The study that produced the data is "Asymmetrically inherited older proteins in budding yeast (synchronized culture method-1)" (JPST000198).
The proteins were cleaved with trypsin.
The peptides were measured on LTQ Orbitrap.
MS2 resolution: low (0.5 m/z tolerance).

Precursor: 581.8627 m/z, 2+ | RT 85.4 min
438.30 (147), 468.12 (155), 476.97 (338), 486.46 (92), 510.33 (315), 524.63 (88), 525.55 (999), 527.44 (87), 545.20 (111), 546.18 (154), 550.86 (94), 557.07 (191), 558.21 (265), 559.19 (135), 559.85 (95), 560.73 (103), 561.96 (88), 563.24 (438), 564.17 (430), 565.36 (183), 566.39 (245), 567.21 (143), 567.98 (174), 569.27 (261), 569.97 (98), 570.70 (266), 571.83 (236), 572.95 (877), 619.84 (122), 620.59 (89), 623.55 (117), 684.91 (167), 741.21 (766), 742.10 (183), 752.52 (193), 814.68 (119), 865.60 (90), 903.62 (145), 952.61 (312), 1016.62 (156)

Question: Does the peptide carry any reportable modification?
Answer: Negative.

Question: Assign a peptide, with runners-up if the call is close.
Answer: LPSLEHLLLK (very high, 99%)

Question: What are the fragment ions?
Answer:
476.97,y8 2+
486.46,y4
525.55,y9 2+
572.95,precursor-H2O 2+
623.55,y5
752.52,y6
865.60,y7
903.62,b8
952.61,y8
1016.62,b9